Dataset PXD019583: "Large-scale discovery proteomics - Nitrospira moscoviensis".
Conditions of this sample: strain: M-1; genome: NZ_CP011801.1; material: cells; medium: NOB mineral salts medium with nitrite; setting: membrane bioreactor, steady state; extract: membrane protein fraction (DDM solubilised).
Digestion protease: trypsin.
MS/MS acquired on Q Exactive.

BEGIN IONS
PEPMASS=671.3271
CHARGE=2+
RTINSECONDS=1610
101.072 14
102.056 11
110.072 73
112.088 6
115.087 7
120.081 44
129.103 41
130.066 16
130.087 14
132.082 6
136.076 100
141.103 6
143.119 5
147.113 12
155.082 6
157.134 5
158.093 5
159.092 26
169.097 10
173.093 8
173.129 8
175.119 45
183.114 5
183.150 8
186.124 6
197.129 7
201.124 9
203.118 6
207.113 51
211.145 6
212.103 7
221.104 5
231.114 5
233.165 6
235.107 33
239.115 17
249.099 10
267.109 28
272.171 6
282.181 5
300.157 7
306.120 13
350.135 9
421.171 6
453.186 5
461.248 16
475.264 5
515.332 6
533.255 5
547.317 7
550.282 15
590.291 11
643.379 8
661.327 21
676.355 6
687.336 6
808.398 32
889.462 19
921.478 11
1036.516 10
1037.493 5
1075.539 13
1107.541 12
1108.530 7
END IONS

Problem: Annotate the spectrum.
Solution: 175.119 -> y1+ +R, 461.248 -> y4+ +ASQ, 590.291 -> y5+ +E, 661.327 -> y6+ +A, 808.398 -> y7+ +F, 921.478 -> y8+ +L, 1036.516 -> y9+ +D, 1107.541 -> y10+ +A, 235.107 -> b2+ +AY, 421.171 -> b4+ +AD, 158.093 -> y1-NH3+, 207.113 -> a2+, 300.157 -> internal-ADL, 350.135 -> internal-YAD, 101.072 -> immonium Q, 102.056 -> immonium E, 112.088 -> immonium R-NH3, 120.081 -> immonium F, 136.076 -> immonium Y

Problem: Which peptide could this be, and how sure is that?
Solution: AYADLFAEASQR
P(correct): 0.99